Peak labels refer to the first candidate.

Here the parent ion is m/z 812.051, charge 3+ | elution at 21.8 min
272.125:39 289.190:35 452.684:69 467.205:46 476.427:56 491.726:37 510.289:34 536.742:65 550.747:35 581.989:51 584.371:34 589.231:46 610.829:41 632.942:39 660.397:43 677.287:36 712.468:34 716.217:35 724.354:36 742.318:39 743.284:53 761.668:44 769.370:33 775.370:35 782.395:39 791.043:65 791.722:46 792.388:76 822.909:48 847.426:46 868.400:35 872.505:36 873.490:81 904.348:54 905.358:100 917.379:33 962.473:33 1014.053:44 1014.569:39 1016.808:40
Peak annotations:
584.371	y5
712.468	y6
872.505	y7
510.289	y8++
847.426	y14++
904.348	b7
452.684	b7++
550.747	b9++
917.379	b15-NH3++
Proposed peptide: [-17.0265]-QRNPM[+15.9949]DYPVEDAFC[+57.0215]KPQLVK (confidence 0.90)
PTMs: cyclisation to pyroglutamate on the N-terminus, oxidation on M5 and carbamidomethylation on C14; Matched intensity: 20%; Bonds covered: 7 of 19; Source protein: Retinoic acid-induced protein 3 (GPRC5A, Q8NFJ5); Residues: 271-290; Taxon: Homo sapiens; Observed mass: 2433.131 Da; Order not fixed by the main ion series: Q1-D6, P8-V9, E10-A12, P16-K20

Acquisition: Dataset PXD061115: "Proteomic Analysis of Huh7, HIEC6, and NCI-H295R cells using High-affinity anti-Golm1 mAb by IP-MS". The sample under study is from Homo sapiens. Conditions of this sample: strain: HIEC-6; treatment: anti-Golm1 (GP73) antibody pull-down; extract: immunoprecipitation. Enzyme used for proteolysis: trypsin. Instrument used: Bruker Daltonics timsTOF series.